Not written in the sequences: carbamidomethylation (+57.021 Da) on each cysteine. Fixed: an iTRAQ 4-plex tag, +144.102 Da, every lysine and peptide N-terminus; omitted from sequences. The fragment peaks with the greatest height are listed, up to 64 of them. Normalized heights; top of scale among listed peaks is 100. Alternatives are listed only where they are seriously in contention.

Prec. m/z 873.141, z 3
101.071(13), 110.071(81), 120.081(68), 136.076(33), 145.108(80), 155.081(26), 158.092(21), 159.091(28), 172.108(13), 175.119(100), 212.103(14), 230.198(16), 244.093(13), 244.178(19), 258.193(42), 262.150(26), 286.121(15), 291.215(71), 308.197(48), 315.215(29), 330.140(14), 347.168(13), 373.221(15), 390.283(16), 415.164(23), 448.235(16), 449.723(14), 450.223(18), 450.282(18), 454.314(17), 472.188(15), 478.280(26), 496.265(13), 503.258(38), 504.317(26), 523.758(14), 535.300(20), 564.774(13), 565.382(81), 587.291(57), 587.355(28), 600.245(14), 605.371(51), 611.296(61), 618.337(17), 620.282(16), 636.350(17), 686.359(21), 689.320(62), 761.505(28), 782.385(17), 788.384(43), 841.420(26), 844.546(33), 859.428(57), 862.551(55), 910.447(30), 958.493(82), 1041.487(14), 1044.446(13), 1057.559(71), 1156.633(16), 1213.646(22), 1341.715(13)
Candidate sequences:
#1 LPPLPVTPGMEGAGVVVAVGEGVGDR: 99%
Mods: only the fixed ones; Share of listed intensity explained: 53%; Bond coverage: 15 of 25; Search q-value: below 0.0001; Protein: Synaptic vesicle membrane protein VAT-1 homolog (Vat1, Q62465); Precursor neutral mass: 2616.401 Da
Fragment ions:
101.071(13) (none), 110.071(81) (none), 120.081(68) (none), 136.076(33) (none), 145.108(80) (intact tag), 155.081(26) (int(PG)), 158.092(21) (y1-NH3), 159.091(28) (none), 172.108(13) (none), 175.119(100) (y1), 212.103(14) (none), 230.198(16) (a1), 244.093(13) (int(GEG)), 244.178(19) (none), 258.193(42) (b1), 262.150(26) (none), 286.121(15) (int(PGM)), 291.215(71) (none), 308.197(48) (int(PPL)), 315.215(29) (none), 330.140(14) (y3-NH3), 347.168(13) (y3), 373.221(15) (none), 390.283(16) (none), 415.164(23) (int(PGME)), 448.235(16) (none), 449.723(14) (none), 450.223(18) (none), 450.282(18) (none), 454.314(17) (none), 472.188(15) (int(PGMEG)), 478.280(26) (none), 496.265(13) (none), 503.258(38) (y5), 504.317(26) (int(PPLPV)), 523.758(14) (none), 535.300(20) (none), 564.774(13) (none), 565.382(81) (b4), 587.291(57) (none), 587.355(28) (none), 600.245(14) (none), 605.371(51) (none), 611.296(61) (none), 618.337(17) (none), 620.282(16) (none), 636.350(17) (none), 686.359(21) (none), 689.320(62) (y7), 761.505(28) (b6), 782.385(17) (none), 788.384(43) (y8), 841.420(26) (y9-H2O), 844.546(33) (b7-H2O), 859.428(57) (y9), 862.551(55) (b7), 910.447(30) (none), 958.493(82) (y10), 1041.487(14) (none), 1044.446(13) (none), 1057.559(71) (y11), 1156.633(16) (y12), 1213.646(22) (y13), 1341.715(13) (y15)

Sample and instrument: Sample from Mus musculus. The proteins had been digested by trypsin. Acquisition instrument: Q Exactive.